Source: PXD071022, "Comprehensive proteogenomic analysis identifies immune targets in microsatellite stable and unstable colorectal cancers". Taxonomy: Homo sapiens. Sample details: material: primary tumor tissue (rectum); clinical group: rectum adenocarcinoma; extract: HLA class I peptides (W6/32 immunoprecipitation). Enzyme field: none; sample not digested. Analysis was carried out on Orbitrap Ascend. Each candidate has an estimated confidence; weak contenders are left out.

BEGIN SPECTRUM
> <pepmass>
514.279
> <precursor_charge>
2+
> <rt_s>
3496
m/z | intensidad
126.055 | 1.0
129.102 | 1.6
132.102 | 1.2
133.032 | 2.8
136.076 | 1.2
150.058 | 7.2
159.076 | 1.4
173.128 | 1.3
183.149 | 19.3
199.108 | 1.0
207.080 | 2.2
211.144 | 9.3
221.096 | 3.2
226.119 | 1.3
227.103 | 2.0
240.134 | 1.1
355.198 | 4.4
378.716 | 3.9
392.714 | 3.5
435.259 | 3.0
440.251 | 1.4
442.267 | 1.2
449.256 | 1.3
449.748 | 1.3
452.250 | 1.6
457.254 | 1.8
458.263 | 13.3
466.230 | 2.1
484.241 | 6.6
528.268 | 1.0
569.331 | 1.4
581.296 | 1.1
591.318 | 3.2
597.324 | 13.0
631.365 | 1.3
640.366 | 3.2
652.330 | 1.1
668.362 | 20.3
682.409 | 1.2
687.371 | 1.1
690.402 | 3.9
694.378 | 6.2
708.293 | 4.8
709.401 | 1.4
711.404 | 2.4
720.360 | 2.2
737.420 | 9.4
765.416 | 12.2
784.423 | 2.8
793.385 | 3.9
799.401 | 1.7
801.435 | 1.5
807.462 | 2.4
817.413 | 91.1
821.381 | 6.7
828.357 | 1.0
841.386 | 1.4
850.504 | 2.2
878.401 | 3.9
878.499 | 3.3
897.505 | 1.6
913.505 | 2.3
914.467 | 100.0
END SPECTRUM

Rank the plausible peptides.
LPPEKELAM
How sure: very strong

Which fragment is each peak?
- 150.06: y1
- 183.15: a2
- 199.11: int(PE-28)
- 211.14: b2
- 221.10: y2
- 227.10: int(PE)
- 355.20: int(PEK)
- 442.27: int(KELA)
- 452.25: int(PPEK)
- 484.24: int(PEKE)
- 581.30: int(PPEKE)
- 591.32: y5
- 597.32: int(PEKEL)
- 668.36: int(PEKELA)
- 694.38: b6
- 720.36: y6
- 799.40: y7-18
- 807.46: b7
- 817.41: y7
- 850.50: a8
- 878.50: b8
- 914.47: y8

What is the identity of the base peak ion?
m/z 914.467, ion y8, the last 8 residues (PPEKELAM), charge 1+.